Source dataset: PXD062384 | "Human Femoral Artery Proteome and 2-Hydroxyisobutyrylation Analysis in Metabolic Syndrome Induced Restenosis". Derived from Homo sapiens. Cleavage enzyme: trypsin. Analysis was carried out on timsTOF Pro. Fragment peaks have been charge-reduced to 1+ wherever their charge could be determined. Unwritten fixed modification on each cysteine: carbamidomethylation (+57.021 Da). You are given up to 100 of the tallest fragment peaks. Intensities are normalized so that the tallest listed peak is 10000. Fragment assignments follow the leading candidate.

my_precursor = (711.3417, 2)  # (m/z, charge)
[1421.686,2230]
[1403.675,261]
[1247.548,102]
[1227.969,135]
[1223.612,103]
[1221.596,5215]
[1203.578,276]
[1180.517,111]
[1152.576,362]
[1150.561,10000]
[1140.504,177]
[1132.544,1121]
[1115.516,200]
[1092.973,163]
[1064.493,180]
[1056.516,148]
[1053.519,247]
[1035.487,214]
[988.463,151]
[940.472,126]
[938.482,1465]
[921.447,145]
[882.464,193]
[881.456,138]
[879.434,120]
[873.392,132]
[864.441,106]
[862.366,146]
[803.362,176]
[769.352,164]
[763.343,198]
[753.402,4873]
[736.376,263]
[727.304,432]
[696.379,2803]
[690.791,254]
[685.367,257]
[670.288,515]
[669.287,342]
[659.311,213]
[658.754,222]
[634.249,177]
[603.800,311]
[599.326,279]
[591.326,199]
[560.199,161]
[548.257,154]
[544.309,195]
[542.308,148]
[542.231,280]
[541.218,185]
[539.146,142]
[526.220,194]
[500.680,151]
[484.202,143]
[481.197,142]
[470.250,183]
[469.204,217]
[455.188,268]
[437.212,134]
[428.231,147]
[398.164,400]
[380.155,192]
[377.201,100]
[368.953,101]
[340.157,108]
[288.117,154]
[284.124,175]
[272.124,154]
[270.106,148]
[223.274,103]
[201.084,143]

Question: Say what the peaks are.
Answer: 542.308 -> y5; 599.326 -> y6 +G; 696.379 -> y7 +P; 753.402 -> y8 +G; 377.201 -> y8++; 881.456 -> y9 +Q; 938.482 -> y10 +G; 1053.519 -> y11 +D; 1150.561 -> y12 +P; 1221.596 -> y13 +A; 201.084 -> b2 +AE; 272.124 -> b3 +A; 484.202 -> b5 +PD; 541.218 -> b6 +G; 669.287 -> b7 +Q; 1247.548 -> b14; 428.231 -> y4-NH3; 736.376 -> y8-NH3; 864.441 -> y9-NH3; 921.447 -> y10-NH3; 1035.487 -> y11-H2O; 1132.544 -> y12-H2O; 1203.578 -> y13-H2O; 862.366 -> b10-H2O; 270.106 -> int PDG; 284.124 -> int APD; 398.164 -> int PDGQ; 455.188 -> int PDGQG

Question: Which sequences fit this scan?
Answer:
  AEAPDGQGPGPQAAR (confidence 0.99)

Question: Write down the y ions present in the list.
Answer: y5, y6, y7, y8, y9, y10, y11, y12 and y13.

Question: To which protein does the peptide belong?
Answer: Protein phosphatase 1 regulatory subunit 12C (PPP1R12C, Q9BZL4), residues 609 to 623.

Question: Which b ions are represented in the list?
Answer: b2, b3, b5, b6, b7 and b14.